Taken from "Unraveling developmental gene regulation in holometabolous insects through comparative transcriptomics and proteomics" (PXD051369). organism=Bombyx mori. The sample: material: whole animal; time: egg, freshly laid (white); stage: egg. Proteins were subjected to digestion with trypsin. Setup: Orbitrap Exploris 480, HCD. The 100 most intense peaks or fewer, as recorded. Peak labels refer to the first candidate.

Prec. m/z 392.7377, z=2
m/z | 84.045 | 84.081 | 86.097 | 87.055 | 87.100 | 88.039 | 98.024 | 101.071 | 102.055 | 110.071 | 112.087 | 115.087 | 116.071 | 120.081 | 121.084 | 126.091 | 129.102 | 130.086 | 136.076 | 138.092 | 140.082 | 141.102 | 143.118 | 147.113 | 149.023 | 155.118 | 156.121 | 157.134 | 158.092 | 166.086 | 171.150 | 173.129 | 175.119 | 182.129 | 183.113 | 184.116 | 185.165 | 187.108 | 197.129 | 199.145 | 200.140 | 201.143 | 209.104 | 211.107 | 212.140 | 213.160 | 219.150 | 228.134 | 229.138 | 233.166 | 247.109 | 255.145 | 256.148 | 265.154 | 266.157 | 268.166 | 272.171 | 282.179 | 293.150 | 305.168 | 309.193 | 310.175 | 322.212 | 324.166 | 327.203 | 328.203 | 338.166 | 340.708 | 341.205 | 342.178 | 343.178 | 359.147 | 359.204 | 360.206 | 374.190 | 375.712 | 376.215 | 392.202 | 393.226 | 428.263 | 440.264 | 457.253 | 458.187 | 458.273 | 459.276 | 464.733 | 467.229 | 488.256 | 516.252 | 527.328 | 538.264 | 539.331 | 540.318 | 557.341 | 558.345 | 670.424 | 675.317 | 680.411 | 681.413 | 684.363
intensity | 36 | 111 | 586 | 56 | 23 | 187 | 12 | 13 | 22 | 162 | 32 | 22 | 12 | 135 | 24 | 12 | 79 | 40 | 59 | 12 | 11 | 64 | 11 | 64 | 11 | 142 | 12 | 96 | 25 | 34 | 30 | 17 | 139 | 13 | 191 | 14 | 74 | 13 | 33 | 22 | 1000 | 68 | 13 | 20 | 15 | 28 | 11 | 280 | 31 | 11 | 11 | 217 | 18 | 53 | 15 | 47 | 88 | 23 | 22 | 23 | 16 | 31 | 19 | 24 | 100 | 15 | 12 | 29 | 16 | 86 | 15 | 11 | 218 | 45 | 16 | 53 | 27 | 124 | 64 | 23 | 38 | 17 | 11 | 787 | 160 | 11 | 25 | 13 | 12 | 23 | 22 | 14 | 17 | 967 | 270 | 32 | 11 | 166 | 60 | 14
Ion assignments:
86.097  immonium L/I
87.055  a1
87.100  immonium L/I iso1
112.087  immonium R-NH3
158.092  y1-NH3
171.150  internal VV-CO
175.119  y1
185.165  internal LV-CO
187.108  internal VS
199.145  internal VV
200.140  a2
201.143  a2 iso1
211.107  b2-NH3
213.160  internal LV
228.134  b2
229.138  b2 iso1
255.145  y2-NH3
256.148  y2-NH3 iso1
272.171  y2
309.193  b3-H2O
310.175  b3-NH3
327.203  b3
328.203  b3 iso1
342.178  y3-NH3
343.178  y3-NH3 iso1
359.204  y3
360.206  y3 iso1
440.264  y4-H2O
458.273  y4
459.276  y4 iso1
539.331  y5-H2O
540.318  y5-NH3
557.341  y5
558.345  y5 iso1
670.424  y6
Assignment: NLVVSPR
How sure: confident, 99%
Modifications: none | Elemental formula: C34H61N11O10 | Theoretical neutral mass: 783.4603 Da | Mass error: +0.7 ppm | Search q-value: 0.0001 | Protein: T-complex protein 1 subunit gamma (101744569, A0A8R1WM51) | Position in protein: 401-407 | Protein's organism: Bombyx mori | Observed mass: 783.461 Da | Residues the ladder does not order: none